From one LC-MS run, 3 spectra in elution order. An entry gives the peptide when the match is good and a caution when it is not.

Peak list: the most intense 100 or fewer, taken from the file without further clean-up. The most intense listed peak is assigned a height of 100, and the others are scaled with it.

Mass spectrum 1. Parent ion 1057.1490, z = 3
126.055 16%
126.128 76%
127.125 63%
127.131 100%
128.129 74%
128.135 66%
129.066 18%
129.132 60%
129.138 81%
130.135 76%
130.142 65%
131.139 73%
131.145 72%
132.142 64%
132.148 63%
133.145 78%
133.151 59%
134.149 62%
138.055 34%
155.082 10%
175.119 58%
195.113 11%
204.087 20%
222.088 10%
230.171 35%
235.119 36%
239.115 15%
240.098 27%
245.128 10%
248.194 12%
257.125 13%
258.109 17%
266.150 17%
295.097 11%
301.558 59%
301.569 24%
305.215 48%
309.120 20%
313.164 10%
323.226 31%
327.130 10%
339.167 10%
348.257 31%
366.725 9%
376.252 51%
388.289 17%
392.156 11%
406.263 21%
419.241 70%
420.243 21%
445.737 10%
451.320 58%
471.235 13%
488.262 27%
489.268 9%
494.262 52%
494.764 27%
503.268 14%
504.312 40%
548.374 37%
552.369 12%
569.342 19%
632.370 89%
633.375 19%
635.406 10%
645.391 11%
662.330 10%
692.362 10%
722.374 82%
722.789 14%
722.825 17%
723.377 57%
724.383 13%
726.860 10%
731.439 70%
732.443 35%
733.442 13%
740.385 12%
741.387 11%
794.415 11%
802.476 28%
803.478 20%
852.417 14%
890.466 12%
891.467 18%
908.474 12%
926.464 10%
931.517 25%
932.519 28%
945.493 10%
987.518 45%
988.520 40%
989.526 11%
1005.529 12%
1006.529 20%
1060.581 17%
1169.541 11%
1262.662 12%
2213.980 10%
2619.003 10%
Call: [+304.2071]-AQQVAEQQSQQEQGGT[+79.9663]PPAPHS[+79.9663]PFR selected as M+2 (0.80) / [+304.2071]-AQQVAEQQS[+79.9663]QQEQGGTPPAPHS[+79.9663]PFR selected as M+2 (0.20)
Observed mass: 3168.425 Da (M+2 peak)
Ions assigned for the leading candidate:
126.128	reporter
127.125	reporter
127.131	reporter
128.129	reporter
128.135	reporter
129.132	reporter
129.138	reporter
130.135	reporter
130.142	reporter
131.139	reporter
131.145	reporter
132.142	reporter
132.148	reporter
133.145	reporter
133.151	reporter
134.149	reporter
175.119	y1
266.150	internal PPA
305.215	whole tag
313.164	y5-H3PO4++
348.257	a1
376.252	b1
419.241	y3
420.243	y3 isotope
445.737	y8-H3PO4++
488.262	y4-H3PO4
489.268	y4-H3PO4 isotope
494.262	y9-H3PO4++
494.764	y9-H3PO4++ isotope
504.312	b2
632.370	b3
633.375	b3 isotope
722.374	y6-H3PO4
723.377	y6-H3PO4 isotope
724.383	y6-H3PO4 2nd isotope
731.439	b4
732.443	b4 isotope
733.442	b4 2nd isotope
802.476	b5
803.478	b5 isotope
890.466	y8-H3PO4
891.467	y8-H3PO4 isotope
931.517	b6
932.519	b6 isotope
987.518	y9-H3PO4
988.520	y9-H3PO4 isotope
989.526	y9-H3PO4 2nd isotope

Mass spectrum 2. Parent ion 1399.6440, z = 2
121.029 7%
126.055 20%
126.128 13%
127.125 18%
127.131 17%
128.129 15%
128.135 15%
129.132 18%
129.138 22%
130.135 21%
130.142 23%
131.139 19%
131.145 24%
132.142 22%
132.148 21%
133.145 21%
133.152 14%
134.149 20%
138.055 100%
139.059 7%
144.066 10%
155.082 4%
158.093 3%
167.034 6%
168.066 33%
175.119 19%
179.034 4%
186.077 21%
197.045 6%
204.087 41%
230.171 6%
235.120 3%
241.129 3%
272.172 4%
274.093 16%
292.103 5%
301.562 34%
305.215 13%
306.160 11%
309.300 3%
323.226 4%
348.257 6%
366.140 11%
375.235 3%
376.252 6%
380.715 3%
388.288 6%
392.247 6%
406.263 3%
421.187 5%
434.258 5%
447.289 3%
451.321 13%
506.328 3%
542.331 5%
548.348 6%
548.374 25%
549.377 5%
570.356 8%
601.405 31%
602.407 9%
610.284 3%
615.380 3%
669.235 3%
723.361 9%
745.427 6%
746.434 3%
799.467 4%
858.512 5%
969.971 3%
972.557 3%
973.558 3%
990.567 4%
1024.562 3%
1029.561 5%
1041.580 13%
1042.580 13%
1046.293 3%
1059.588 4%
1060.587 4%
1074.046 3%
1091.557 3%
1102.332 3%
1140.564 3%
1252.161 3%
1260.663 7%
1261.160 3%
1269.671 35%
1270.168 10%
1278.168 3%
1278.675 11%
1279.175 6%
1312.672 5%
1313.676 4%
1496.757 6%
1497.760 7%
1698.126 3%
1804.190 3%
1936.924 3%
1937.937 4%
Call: [+304.2071]-SRQSLNS[+79.9663]PS[+79.9663]PGETEM[+15.9949]DLLVTR selected as M+1 (0.35) / [+304.2071]-SRQS[+79.9663]LNSPS[+79.9663]PGETEM[+15.9949]DLLVTR selected as M+1 (0.25) / [+304.2071]-SRQSLNS[+79.9663]PSPGET[+79.9663]EM[+15.9949]DLLVTR selected as M+1 (0.20) / [+304.2071]-SRQS[+79.9663]LNSPSPGET[+79.9663]EM[+15.9949]DLLVTR selected as M+1 (0.10)
Observed mass: 2797.273 Da (M+1 peak)
Ions assigned for the leading candidate:
126.128	reporter
127.125	reporter
127.131	reporter
128.129	reporter
128.135	reporter
129.132	reporter
129.138	reporter
130.135	reporter
130.142	reporter
131.139	reporter
131.145	reporter
132.142	reporter
132.148	reporter
133.145	reporter
133.152	reporter
134.149	reporter
158.093	y1-NH3
175.119	y1
305.215	whole tag
375.235	y3
392.247	b1
548.348	b2
601.405	y5
602.407	y5 isotope
745.427	b4-H2O
746.434	b4-H2O isotope
799.467	y7-CH4SO
858.512	b5-H2O
972.557	b6-H2O
973.558	b6-H2O isotope
990.567	b6
1029.561	y9-CH4SO
1059.588	b7-H3PO4
1060.587	b7-H3PO4 isotope
1312.672	y12-CH4SO
1313.676	y12-CH4SO isotope

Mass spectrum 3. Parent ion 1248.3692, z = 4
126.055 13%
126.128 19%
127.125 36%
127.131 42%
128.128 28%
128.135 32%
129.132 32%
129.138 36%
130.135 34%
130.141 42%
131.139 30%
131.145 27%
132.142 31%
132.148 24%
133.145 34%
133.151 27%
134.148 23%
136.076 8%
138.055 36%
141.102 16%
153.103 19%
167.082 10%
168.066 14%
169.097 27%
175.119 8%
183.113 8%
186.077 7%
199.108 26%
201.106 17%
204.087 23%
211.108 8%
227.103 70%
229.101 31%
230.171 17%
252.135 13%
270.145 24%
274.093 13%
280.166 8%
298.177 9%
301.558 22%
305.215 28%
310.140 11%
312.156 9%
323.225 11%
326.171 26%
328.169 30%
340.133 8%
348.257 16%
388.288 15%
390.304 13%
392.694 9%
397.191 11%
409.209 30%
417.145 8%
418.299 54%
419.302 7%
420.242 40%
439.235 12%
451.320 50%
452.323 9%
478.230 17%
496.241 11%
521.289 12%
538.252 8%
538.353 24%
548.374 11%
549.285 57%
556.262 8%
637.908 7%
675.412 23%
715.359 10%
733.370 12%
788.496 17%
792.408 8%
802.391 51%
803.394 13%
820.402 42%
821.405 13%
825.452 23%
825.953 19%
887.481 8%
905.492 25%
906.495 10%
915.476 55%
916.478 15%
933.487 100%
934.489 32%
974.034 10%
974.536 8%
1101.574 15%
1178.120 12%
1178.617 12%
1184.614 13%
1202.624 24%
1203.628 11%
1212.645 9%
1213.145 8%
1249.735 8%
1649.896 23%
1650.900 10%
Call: [+304.2071]-DEPSSLPATPEVTEPMVVS[+79.9663]VPSLES[+79.9663]PSLPESSPNHILHSK[+304.2071] selected as M+1 (0.25) / [+304.2071]-DEPSSLPATPEVTEPMVVSVPS[+79.9663]LES[+79.9663]PSLPESSPNHILHSK[+304.2071] selected as M+1 (0.20) / [+304.2071]-DEPSSLPATPEVT[+79.9663]EPMVVSVPSLES[+79.9663]PSLPESSPNHILHSK[+304.2071] selected as M+1 (0.15) / [+304.2071]-DEPSSLPATPEVTEPMVVS[+79.9663]VPS[+79.9663]LESPSLPESSPNHILHSK[+304.2071] selected as M+1 (0.05)
Observed mass: 4989.448 Da (M+1 peak)
Ions assigned for the leading candidate:
126.128	reporter
127.125	reporter
127.131	reporter
128.128	reporter
128.135	reporter
129.132	reporter
129.138	reporter
130.135	reporter
130.141	reporter
131.139	reporter
131.145	reporter
132.142	reporter
132.148	reporter
133.145	reporter
133.151	reporter
134.148	reporter
252.135	internal PAT-H2O
270.145	internal PAT
280.166	internal SLP-H2O
298.177	internal SLP
305.215	whole tag
326.171	internal PEV
328.169	internal PMV
420.242	b1
451.320	y1
452.323	y1 isotope
496.241	internal PATPE
521.289	a2
538.353	y2
549.285	b2
556.262	internal PEVTE
675.412	y3
715.359	b4-H2O
733.370	b4
788.496	y4
792.408	a5
802.391	b5-H2O
803.394	b5-H2O isotope
820.402	b5
821.405	b5 isotope
825.452	y12++
825.953	y12++ isotope
905.492	a6
906.495	a6 isotope
915.476	b6-H2O
916.478	b6-H2O isotope
933.487	b6
934.489	b6 isotope
974.034	y15++
974.536	y15++ isotope
1101.574	b8
1184.614	b9-H2O
1202.624	b9
1203.628	b9 isotope
1649.896	y12
1650.900	y12 isotope

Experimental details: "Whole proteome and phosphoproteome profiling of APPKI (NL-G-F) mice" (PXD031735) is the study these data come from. The sample analysed here came from Mus musculus. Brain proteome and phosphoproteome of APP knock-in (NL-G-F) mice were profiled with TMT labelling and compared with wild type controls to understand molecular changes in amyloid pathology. Sample conditions: material: brain. The protease here was trypsin. Run on Q Exactive HF, fragmented with HCD.